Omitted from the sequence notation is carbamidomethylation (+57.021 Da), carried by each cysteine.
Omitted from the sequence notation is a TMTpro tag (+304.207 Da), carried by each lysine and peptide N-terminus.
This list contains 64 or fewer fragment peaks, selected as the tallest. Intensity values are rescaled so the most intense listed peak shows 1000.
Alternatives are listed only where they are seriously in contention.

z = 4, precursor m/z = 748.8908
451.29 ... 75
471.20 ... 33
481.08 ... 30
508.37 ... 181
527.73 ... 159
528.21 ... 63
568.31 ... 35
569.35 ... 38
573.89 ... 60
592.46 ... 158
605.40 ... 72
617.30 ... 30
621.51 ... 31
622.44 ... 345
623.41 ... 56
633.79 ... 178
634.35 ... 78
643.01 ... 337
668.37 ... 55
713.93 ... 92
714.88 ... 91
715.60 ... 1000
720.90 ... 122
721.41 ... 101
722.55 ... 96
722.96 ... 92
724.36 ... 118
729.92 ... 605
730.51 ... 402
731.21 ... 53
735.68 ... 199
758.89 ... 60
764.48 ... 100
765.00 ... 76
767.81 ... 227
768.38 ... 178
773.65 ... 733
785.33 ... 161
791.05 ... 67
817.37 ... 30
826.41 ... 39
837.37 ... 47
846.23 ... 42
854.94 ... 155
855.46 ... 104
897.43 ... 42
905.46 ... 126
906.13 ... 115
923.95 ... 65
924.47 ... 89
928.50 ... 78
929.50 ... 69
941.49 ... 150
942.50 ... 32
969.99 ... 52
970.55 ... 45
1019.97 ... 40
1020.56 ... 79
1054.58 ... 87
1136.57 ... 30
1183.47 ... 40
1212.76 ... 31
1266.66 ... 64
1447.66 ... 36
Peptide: EYASADIETYSPQSPLGTGVNGK
Confidence: almost certain, 99%
Mods: only the fixed ones
Molecular formula: C119[13C]14H208N28[15N]4O45
Matched intensity: 52%
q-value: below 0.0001
Protein match: Transcription elongation factor GreA (greA, A0A291QE87)
Organism: Streptomyces formicae
Precursor neutral mass: 2991.534 Da
Order not shown by the fragments: E1-A3, S4-A5, P12-S14, P15-G19
Assigned peaks:
451.29 ... 75 <y1>
471.20 ... 33 <?>
481.08 ... 30 <?>
508.37 ... 181 <y2>
527.73 ... 159 <?>
528.21 ... 63 <?>
568.31 ... 35 <?>
569.35 ... 38 <a2>
573.89 ... 60 <y9²⁺>
592.46 ... 158 <b8²⁺>
605.40 ... 72 <y3-NH3>
617.30 ... 30 <?>
621.51 ... 31 <?>
622.44 ... 345 <y3>
623.41 ... 56 <y3 13C>
633.79 ... 178 <?>
634.35 ... 78 <?>
643.01 ... 337 <b9²⁺>
668.37 ... 55 <b3>
713.93 ... 92 <?>
714.88 ... 91 <?>
715.60 ... 1000 <?>
720.90 ... 122 <y12-H2O²⁺>
721.41 ... 101 <y4>
722.55 ... 96 <?>
722.96 ... 92 <?>
724.36 ... 118 <b10²⁺>
729.92 ... 605 <y12²⁺>
730.51 ... 402 <?>
731.21 ... 53 <?>
735.68 ... 199 <?>
758.89 ... 60 <b11-H2O²⁺>
764.48 ... 100 <y13-H2O²⁺>
765.00 ... 76 <?>
767.81 ... 227 <b11²⁺>
768.38 ... 178 <?>
773.65 ... 733 <y13²⁺>
785.33 ... 161 <?>
791.05 ... 67 <?>
817.37 ... 30 <?>
826.41 ... 39 <b5>
837.37 ... 47 <?>
846.23 ... 42 <?>
854.94 ... 155 <y14²⁺>
855.46 ... 104 <?>
897.43 ... 42 <?>
905.46 ... 126 <y15²⁺>
906.13 ... 115 <?>
923.95 ... 65 <b14²⁺>
924.47 ... 89 <?>
928.50 ... 78 <?>
929.50 ... 69 <?>
941.49 ... 150 <b6>
942.50 ... 32 <b6 13C>
969.99 ... 52 <y16²⁺>
970.55 ... 45 <?>
1019.97 ... 40 <?>
1020.56 ... 79 <?>
1054.58 ... 87 <b7>
1136.57 ... 30 <b19²⁺>
1183.47 ... 40 <b8>
1212.76 ... 31 <?>
1266.66 ... 64 <b9-H2O>
1447.66 ... 36 <b10>

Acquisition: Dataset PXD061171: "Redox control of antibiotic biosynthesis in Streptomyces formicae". The sample was prepared from Streptomyces formicae. Recorded for this sample: material: whole-cell biomass; medium: SFM agar; time: 5 days growth. Cleavage enzyme: trypsin. Data were collected with CID fragmentation on Orbitrap Eclipse. Fragment tolerance: 0.5 m/z.